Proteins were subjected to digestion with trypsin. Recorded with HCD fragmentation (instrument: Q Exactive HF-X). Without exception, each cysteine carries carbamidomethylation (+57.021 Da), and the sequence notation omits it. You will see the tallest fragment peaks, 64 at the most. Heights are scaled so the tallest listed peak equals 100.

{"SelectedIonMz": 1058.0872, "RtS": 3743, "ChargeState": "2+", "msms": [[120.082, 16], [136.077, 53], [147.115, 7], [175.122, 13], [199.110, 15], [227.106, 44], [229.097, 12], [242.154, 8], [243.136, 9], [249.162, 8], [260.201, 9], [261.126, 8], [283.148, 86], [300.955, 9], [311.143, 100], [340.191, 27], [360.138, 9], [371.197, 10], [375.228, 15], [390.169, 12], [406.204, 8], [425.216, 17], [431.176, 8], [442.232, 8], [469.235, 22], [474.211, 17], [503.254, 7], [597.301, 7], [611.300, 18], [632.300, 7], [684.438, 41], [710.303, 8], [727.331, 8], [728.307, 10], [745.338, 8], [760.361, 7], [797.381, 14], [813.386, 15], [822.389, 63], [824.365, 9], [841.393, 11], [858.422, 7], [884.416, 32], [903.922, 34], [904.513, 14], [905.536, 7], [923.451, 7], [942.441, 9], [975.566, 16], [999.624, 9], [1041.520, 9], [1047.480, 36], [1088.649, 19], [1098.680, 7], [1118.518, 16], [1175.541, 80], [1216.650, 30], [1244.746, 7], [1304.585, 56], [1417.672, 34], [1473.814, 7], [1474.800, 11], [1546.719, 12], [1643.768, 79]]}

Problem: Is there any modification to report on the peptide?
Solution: No reportable modification.

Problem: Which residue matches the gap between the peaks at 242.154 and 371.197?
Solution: The distance between the peaks is 129.043, which fits the residue mass of glutamate (E), 129.043.

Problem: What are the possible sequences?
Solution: {"AGLEASLDNGVLAGYPLVDIK": "very high"}

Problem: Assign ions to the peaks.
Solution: 136.077 -> imm. Y | 147.115 -> y1 | 242.154 -> b3 | 260.201 -> y2 | 371.197 -> b4 | 375.228 -> y3 | 442.232 -> b5 | 684.438 -> y6 | 904.513 -> y8 | 975.566 -> y9 | 1088.649 -> y10 | 1244.746 -> y12 | 1473.814 -> y14
Further peaks fit a co-eluting peptide: YFYPELEGAYSWWSYR, 2+, precursor 1058.99. Ions: 175.122 -> y1 | 311.143 -> b2 | 425.216 -> y3 | 474.211 -> b3 | 611.300 -> y4 | 797.381 -> y5 | 884.416 -> y6 | 942.441 -> b7 | 1047.480 -> y7 | 1118.518 -> y8 | 1175.541 -> y9 | 1304.585 -> y10 | 1417.672 -> y11 | 1546.719 -> y12 | 1643.768 -> y13